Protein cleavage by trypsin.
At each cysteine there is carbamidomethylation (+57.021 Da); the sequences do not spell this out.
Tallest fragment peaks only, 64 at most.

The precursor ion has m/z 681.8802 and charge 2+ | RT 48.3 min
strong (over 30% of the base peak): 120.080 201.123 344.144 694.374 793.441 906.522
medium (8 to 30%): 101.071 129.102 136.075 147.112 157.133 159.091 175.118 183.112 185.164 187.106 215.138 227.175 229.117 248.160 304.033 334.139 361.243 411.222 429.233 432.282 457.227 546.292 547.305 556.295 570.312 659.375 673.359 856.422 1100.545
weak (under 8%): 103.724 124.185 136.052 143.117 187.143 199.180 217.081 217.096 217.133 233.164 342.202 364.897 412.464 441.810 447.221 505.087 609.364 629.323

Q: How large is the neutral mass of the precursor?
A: The expression (m/z − 1.00728) × 2 evaluates to 1361.746 Da.

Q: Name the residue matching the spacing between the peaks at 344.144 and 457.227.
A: Difference 113.083, in line with leucine or isoleucine (L/I) (residue mass 113.084).

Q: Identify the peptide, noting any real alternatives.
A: LDDIIVFEALSK
Reliability: 99%

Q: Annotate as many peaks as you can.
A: 120.080 = imm(F), 129.102 = y1-H2O, 147.112 = y1, 199.180 = II-CO internal, 201.123 = a2, 227.175 = II internal, 229.117 = b2, 342.202 = DII internal, 344.144 = b3, 429.233 = a4, 447.221 = VFEA internal, 457.227 = b4, 547.305 = y5, 570.312 = b5, 673.359 = parent-NH3++, 694.374 = y6, 793.441 = y7, 906.522 = y8

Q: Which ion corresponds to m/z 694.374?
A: You are looking at y6 at m/z 694.374, which corresponds to the last 6 residues (FEALSK), charge 1+.

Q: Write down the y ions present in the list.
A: y1, y5, y6, y7 and y8.